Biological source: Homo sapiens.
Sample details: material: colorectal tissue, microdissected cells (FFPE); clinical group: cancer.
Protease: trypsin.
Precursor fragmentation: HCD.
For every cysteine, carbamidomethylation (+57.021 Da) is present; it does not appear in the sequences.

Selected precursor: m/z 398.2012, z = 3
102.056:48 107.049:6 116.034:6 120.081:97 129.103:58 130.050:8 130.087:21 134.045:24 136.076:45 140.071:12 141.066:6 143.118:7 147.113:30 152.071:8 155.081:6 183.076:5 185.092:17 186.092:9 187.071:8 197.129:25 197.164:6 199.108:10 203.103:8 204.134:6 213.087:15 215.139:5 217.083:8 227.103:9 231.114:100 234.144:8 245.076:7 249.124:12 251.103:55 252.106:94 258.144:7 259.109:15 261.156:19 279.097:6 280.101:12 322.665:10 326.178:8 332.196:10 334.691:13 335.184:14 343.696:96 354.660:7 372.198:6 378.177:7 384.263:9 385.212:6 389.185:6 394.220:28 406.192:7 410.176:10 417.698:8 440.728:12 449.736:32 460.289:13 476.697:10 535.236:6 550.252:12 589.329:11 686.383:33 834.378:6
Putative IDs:
- EFETPEKANK [firm]
Mods: none | Monoisotopic mass: 1191.5772 Da | Explained intensity: 47% | Cleavages seen: 7 of 9 | From protein: Nucleolar protein 58 (NOP58, Q9Y2X3) | Position in protein: 31-40 | Neutral mass: 1191.582 Da | Residues whose order the peaks leave open: E1-E3
Peaks accounted for: 147.11 -> y1, 261.16 -> y2, 332.20 -> y3, 460.29 -> y4, 589.33 -> y5, 686.38 -> y6, 343.70 -> y6^2, 394.22 -> y7^2, 129.10 -> y1-18, 130.09 -> y1-17, 334.69 -> y6-18^2, 335.18 -> y6-17^2, 385.21 -> y7-18^2, 449.74 -> y8-18^2, 259.11 -> b2-18, 102.06 -> a1, 249.12 -> a2, 199.11 -> internal TP, 227.10 -> internal PE, 258.14 -> internal EK, 120.08 -> Imm-F